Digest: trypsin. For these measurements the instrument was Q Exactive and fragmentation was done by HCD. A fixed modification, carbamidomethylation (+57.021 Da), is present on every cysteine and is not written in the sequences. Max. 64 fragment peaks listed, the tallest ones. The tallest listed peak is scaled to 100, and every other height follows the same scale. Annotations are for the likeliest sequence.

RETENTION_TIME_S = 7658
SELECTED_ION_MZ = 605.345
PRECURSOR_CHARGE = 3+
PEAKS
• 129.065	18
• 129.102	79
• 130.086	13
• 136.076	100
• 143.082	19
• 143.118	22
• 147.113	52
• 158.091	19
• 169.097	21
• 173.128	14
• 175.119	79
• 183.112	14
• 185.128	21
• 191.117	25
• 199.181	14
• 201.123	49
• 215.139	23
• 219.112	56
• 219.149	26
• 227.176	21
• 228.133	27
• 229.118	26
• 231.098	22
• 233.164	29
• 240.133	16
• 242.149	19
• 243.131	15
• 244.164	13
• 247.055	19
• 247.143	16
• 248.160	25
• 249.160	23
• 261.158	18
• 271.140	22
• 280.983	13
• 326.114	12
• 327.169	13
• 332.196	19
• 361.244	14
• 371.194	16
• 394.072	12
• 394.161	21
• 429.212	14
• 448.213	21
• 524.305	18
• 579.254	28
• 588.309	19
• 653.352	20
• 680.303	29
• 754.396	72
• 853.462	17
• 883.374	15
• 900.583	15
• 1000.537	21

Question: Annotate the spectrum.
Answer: 136.08 is imm(Y), 129.10 is y1-18, 754.40 is y6, 147.11 is y1, 248.16 is y2, 271.14 is b3, 1000.54 is y8, 394.16 is internal TEY, 653.35 is y5, 588.31 is b6, 332.20 is internal FAL, 143.08 is b2, 524.31 is y4, 853.46 is y7, 361.24 is y3, 130.09 is y1-17

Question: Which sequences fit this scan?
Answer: AAQVFALLFVTEYLTK
Confidence: 0.99
Other contenders: none close

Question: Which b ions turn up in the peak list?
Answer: b2, b3 and b6.

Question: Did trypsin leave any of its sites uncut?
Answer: Count: 0.